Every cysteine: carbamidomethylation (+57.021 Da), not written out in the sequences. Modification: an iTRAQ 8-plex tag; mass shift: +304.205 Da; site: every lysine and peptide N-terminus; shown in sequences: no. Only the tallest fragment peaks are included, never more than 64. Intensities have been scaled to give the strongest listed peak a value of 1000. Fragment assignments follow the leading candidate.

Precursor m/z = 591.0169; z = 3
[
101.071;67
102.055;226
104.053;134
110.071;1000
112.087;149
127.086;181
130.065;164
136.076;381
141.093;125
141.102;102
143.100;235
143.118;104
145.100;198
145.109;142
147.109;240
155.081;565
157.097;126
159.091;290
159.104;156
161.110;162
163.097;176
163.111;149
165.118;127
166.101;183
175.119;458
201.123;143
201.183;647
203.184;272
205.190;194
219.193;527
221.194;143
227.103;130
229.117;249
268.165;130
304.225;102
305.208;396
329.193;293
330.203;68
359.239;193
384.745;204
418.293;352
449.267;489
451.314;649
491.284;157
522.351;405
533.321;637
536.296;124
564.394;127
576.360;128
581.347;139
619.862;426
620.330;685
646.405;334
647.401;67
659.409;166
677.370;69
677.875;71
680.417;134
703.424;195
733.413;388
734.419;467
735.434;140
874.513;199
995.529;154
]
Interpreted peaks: Imm-E (102.055); Imm-R-NH3 (112.087); y1 (175.119); y3 (329.193); y7 2+ (384.745); b1 (418.293); y8 2+ (449.267); b2 (533.321); y5-NH3 (581.347); y11 2+ (619.862); b3 (646.405); y12 2+ (677.370); y12 2+ M+1 (677.875); y6-NH3 (680.417); b5 (874.513); y9-NH3 (995.529)
Peptide candidates:
1. IDLIDEAVLRPGR	0.99
PTMs: only the fixed ones | Chemical formula: C71[13C]7H135N22[15N]O23 | Precursor error: -1.0 ppm | Cleavages seen: 7 of 12 | Protein: Vesicle-fusing ATPase (PCOR1329_LOCUS10397, A0ABN9QDN9) | Precursor neutral mass: 1770.029 Da

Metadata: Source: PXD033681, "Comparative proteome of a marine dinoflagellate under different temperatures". Source organism: Prorocentrum donghaiense. Experimental condition: material: cells; medium: K medium in filtered seawater (30 psu); itraq mix: 19, 22, 25 and 28 °C, two biological replicates each. Proteins were cut into peptides with trypsin. The measurements used Q Exactive as the mass spectrometer and HCD for fragmentation.